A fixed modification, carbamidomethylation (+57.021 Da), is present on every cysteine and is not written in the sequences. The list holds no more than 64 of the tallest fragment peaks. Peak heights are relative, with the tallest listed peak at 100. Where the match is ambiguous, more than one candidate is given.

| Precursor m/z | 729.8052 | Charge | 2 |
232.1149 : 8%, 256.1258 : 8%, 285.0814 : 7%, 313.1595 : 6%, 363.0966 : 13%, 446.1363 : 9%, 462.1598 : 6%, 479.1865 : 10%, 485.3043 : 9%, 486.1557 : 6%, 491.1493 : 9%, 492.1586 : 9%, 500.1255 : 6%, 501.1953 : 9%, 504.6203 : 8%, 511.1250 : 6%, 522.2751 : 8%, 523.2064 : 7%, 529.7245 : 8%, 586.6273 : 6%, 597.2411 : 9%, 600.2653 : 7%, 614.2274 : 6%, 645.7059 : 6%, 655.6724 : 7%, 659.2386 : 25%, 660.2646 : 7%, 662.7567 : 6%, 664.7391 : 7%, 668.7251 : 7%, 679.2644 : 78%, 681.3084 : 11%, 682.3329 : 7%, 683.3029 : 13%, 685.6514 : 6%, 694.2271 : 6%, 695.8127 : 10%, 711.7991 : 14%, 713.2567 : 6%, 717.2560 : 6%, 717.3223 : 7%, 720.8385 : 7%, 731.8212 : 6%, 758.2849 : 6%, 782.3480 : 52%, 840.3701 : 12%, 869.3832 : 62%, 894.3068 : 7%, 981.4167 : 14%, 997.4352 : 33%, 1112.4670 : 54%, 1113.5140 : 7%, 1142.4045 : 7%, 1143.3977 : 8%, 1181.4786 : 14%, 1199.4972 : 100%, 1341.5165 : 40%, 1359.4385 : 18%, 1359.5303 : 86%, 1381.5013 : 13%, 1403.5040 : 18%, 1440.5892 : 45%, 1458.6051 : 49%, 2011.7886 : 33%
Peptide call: VCSDQSTCCLTK [confident]
Calculated monoisotopic mass: 1457.5949 Da | Backbone bonds with an ion: 7 of 11 | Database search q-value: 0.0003
Peak annotations:
1199.4972,y10
1359.5303,y11
869.3832,y7
1112.4670,y9
782.3480,y6
1458.6051,precursor
1341.5165,y11-H2O
997.4352,y8
659.2386,b6-H2O
1181.4786,y10-H2O
363.0966,internal CSD
681.3084,y5
232.1149,a2
600.2653,y10++
462.1598,b4

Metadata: Enzyme: trypsin. Spectra from timsTOF Pro.